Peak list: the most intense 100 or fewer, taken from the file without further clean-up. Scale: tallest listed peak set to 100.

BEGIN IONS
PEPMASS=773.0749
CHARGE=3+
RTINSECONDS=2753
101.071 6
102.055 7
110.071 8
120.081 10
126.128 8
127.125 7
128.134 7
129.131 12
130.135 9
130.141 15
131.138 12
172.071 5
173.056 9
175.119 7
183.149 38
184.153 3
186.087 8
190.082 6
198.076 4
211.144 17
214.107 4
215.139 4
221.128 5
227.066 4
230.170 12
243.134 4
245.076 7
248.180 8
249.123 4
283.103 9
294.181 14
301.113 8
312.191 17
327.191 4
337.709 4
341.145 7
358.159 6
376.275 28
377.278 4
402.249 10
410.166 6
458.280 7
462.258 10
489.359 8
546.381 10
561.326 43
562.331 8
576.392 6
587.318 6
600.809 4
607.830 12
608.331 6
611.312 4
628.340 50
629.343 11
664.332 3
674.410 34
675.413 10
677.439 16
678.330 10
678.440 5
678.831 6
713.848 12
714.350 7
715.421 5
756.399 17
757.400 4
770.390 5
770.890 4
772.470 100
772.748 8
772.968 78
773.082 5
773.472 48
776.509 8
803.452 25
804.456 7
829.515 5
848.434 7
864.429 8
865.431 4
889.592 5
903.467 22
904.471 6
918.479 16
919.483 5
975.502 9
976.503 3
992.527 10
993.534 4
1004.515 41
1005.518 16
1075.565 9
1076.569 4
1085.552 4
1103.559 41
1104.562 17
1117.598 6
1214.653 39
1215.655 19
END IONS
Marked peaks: 175.119 [y1], 402.249 [y4], 628.340 [y6], 756.399 [y7], 903.467 [y8], 1004.515 [y9], 1117.598 [y10], 1214.653 [y11], 607.830 [y11(2+)], 462.258 [b2], 561.326 [b3], 674.410 [b4], 803.452 [b5], 918.479 [b6], 975.502 [b7], 1103.559 [b8], 611.312 [y6-17], 1085.552 [b8-18], 1075.565 [a8], 173.056 [internal DG], 183.149 [internal PI-28], 186.087 [internal GQ], 211.144 [internal PI], 215.139 [internal IT], 221.128 [internal TF-28], 227.066 [internal ED-18], 243.134 [internal LE], 245.076 [internal ED], 249.123 [internal TF], 294.181 [internal PIT-18], 301.113 [internal DGQ], 312.191 [internal PIT], 341.145 [internal PEGG], 358.159 [internal LED], 587.318 [internal PITFQ], 101.071 [immonium Q], 102.055 [immonium E], 120.081 [immonium F], 230.170 [tag ion], 126.128 [tag reporter], 127.125 [tag reporter], 128.134 [tag reporter], 129.131 [tag reporter], 130.135 [tag reporter], 130.141 [tag reporter], 131.138 [tag reporter], 184.153 [internal PI-28 M+1], 562.331 [b3 M+1], 608.331 [y11(2+) M+1], 629.343 [y6 M+1], 675.413 [b4 M+1], 757.400 [y7 M+1], 804.456 [b5 M+1], 904.471 [y8 M+1], 919.483 [b6 M+1], 976.503 [b7 M+1], 1005.518 [y9 M+1], 1076.569 [a8 M+1], 1104.562 [b8 M+1], 1215.655 [y11 M+1]
Top candidate: (tmt)-TMVLEDGQPITFQPEGGIR
Confidence: 0.99
Formula: C99[13C]4H166N25[15N]O32S | Cleavages seen: 14 of 18 | Source protein: Ribonuclease J (rnj, A0ABX6NHR6) | Protein positions: 412-430

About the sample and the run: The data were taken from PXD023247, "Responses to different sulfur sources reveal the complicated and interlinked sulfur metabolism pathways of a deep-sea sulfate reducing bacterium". The sample was taken from Oceanidesulfovibrio marinus. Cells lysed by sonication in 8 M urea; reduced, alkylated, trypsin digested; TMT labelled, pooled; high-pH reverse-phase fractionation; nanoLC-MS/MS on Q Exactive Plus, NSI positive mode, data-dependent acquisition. Sample conditions: run type: fraction series; strain: CS1; material: cells. The proteins were cleaved with trypsin. Note that the data were acquired on Q Exactive Plus with HCD fragmentation.